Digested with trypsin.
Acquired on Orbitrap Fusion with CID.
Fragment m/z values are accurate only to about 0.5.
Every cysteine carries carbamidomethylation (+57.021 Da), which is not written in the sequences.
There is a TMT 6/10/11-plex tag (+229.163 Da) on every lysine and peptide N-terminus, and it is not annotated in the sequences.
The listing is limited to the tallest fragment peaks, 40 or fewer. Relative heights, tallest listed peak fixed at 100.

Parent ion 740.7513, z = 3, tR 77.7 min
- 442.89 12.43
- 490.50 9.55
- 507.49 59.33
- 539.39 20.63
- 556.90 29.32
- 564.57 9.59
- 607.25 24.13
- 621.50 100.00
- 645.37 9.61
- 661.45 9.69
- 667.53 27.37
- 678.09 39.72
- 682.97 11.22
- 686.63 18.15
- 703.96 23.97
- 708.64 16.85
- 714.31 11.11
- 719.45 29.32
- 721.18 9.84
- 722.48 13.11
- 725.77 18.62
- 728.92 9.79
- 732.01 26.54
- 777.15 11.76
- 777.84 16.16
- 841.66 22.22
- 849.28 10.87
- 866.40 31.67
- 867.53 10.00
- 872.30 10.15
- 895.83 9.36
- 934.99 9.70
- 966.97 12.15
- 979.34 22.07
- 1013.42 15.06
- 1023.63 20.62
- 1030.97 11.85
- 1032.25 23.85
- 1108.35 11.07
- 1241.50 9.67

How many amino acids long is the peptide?
It contains 17 residues.

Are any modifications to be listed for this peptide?
Nope.

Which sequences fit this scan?
RTVNALEVELQAQHNLR
Confidence: high

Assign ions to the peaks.
| m/z | ion |
|---|---|
| 539.39 | y4 |
| 667.53 | y5 +Q |
| 866.40 | y7 +QA |
| 979.34 | y8 +L |
| 490.50 | y8²⁺ |
| 1108.35 | y9 +E |
| 725.77 | y12²⁺ +LEV |
| 442.89 | b6²⁺ |
| 1013.42 | b7 +E |
| 507.49 | b7²⁺ |
| 556.90 | b8²⁺ +V |
| 1241.50 | b9 +E |
| 621.50 | b9²⁺ |
| 678.09 | b10²⁺ +L |
| 777.84 | b12²⁺ +QA |
| 841.66 | b13²⁺ +Q |
| 607.25 | b14³⁺ +H |
| 966.97 | b15²⁺ +N |
| 1023.63 | b16²⁺ +L |
| 682.97 | b16³⁺ |

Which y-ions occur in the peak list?
y4, y5, y7, y8, y9 and y12.

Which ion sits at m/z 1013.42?
m/z 1013.42 represents b7, namely the first 7 residues (RTVNALE), charge 1+.

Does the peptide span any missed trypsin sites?
The enzyme failed to cut after R1, giving a count of 1.